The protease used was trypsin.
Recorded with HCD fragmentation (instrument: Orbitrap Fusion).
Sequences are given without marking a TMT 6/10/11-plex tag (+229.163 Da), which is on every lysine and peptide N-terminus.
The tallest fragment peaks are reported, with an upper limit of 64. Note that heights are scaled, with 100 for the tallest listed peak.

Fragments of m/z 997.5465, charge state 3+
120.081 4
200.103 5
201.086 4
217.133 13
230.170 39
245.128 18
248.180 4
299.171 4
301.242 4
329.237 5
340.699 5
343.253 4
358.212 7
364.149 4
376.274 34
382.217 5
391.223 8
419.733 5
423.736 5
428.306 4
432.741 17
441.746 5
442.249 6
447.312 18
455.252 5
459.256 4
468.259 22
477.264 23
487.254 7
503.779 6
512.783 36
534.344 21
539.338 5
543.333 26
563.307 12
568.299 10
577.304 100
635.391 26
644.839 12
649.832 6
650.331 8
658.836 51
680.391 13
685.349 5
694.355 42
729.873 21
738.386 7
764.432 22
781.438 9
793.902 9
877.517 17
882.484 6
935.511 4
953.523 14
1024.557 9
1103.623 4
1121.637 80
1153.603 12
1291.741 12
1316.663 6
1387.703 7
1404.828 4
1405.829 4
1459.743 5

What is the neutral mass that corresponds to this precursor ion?
2989.618 Da, found by subtracting 1.00728 from the m/z and multiplying the difference by 3.

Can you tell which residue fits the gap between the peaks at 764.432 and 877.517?
Gap: 113.085 | Match: leucine or isoleucine (L/I) | Residue mass: 113.084

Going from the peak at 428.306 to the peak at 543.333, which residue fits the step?
They sit 115.027 apart, and that matches aspartate (D) (residue mass 115.027).

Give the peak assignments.
y1 +K at 376.274 | y2 +A at 447.312 | y3 +S at 534.344 | y4 +T at 635.391 | y5 +E at 764.432 | y6 +L at 877.517 | y8 +PF at 1121.637 | y10 +GI at 1291.741 | y11 +L at 1404.828 | b1 +V at 329.237 | b2 +V at 428.306 | b3 +D at 543.333 | b4 +H at 680.391 | b4++ at 340.699 | b5 +T at 781.438 | b5++ at 391.223 | b6 +T at 882.484 | b6++ at 441.746 | b7 +A at 953.523 | b7++ at 477.264 | b8 +A at 1024.557 | b8++ at 512.783 | b9 +E at 1153.603 | b9++ at 577.304 | b10 +Y at 1316.663 | b10++ at 658.836 | b11 +A at 1387.703 | b11++ at 694.355 | b12++ +A at 729.873 | b13++ +Q at 793.902 | y8-H2O at 1103.623 | b5-H2O++ at 382.217 | b6-H2O++ at 432.741 | b7-H2O++ at 468.259 | b8-H2O++ at 503.779 | b9-H2O++ at 568.299 | b10-H2O++ at 649.832 | b11-H2O++ at 685.349 | a1 at 301.242 | internal-AQ at 200.103 | internal-AE at 201.086 | internal-PF-CO at 217.133 | internal-PF at 245.128 | internal-QLG at 299.171 | internal-IPF at 358.212 | internal-AEY at 364.149 | internal-PFLE at 487.254 | imm(F) at 120.081 | tag ion at 230.170 | b10-H2O++ isotope at 650.331 | y11 isotope at 1405.829

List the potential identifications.
VVDHTTAAEYAAQLGIPFLETSAK, probability 0.99

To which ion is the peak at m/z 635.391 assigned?
The m/z 635.391 peak is y4, meaning the last 4 residues (TSAK), charge 1+.